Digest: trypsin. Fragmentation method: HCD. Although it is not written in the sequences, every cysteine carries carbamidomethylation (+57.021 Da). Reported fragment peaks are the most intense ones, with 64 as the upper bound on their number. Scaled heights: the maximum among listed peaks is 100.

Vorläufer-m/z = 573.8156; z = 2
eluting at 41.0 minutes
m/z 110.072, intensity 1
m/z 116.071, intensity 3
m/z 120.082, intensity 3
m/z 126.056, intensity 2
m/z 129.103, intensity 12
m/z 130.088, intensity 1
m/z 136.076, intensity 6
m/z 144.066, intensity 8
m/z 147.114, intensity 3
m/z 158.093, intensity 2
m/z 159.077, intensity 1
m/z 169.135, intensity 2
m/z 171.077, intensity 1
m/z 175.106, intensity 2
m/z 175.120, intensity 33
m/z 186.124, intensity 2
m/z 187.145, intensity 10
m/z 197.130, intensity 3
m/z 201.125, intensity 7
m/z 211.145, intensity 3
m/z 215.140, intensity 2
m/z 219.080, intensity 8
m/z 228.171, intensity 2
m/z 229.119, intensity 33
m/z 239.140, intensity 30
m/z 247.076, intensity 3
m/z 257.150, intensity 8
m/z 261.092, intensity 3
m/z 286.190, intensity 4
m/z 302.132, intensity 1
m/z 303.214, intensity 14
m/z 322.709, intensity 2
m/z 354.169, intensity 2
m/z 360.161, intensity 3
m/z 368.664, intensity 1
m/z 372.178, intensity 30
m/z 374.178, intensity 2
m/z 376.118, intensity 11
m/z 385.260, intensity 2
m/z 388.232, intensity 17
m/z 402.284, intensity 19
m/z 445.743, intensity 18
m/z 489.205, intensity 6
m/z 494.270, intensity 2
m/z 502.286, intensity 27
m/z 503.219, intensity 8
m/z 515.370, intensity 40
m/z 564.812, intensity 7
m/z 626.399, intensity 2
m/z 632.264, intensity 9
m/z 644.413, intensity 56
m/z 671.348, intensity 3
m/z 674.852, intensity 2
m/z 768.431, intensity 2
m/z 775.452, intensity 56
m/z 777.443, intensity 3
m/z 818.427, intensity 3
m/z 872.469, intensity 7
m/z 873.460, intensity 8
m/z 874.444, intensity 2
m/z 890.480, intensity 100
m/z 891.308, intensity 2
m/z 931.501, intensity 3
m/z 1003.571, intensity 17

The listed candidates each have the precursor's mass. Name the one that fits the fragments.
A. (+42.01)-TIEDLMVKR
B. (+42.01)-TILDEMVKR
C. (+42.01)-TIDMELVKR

C
The number of matched b and y ions is 9 for A, 9 for B and 17 for C.

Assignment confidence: confident, 99%
Fragment annotation: 116.071 a1 | 144.066 b1 | 158.093 y1-NH3 | 175.120 y1 | 201.125 int ID-CO | 219.080 int DM-CO | 228.171 int VK | 229.119 int ID | 239.140 b2-H2O | 247.076 int DM | 257.150 b2 | 261.092 int ME | 286.190 y2-NH3 | 303.214 y2 | 322.709 y5(2+) | 354.169 b3-H2O | 360.161 int IDM | 372.178 b3 | 374.178 int MEL | 376.118 int DME | 385.260 y3-NH3 | 388.232 y6(2+) | 402.284 y3 | 445.743 y7(2+) | 489.205 int IDME | 502.286 y8(2+) | 503.219 b4 | 515.370 y4 | 564.812 precursor-H2O(2+) | 626.399 y5-H2O | 632.264 b5 | 644.413 y5 | 775.452 y6 | 872.469 y7-H2O | 873.460 y7-NH3 | 890.480 y7 | 1003.571 y8